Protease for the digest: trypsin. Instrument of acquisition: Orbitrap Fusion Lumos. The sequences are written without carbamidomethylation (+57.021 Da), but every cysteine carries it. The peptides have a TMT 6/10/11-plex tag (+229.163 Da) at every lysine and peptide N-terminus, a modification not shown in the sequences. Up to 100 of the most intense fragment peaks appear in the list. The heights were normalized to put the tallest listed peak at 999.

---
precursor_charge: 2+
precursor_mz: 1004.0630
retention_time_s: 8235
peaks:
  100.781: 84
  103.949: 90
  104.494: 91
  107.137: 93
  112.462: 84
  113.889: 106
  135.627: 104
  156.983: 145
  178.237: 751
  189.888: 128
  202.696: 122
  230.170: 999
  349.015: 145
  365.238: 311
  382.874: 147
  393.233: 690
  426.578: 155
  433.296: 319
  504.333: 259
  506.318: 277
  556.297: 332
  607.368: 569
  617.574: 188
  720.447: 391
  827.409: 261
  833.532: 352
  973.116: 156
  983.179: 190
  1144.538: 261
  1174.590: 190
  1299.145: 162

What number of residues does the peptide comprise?
A total of 13 residues.

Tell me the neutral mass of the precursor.
(m/z − 1.00728) × 2 = 2006.111 Da.

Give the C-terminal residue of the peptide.
Lysine (K).

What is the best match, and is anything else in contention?
YITLIYTNYEAGK
Assignment confidence: 0.99
Competing matches: none close

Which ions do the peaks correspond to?
433.296 y2, 504.333 y3, 1174.590 y8, 393.233 b1, 506.318 b2, 607.368 b3, 720.447 b4, 833.532 b5, 365.238 a1, 230.170 cleaved tag

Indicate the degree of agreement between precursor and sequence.
The error is -0.8 ppm relative to the theoretical m/z of 1004.0638.

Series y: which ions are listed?
y2, y3 and y8.

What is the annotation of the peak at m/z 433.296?
Peak m/z 433.296 -> y2: the last 2 residues (GK), charge 1+.

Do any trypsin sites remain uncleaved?
Zero missed sites.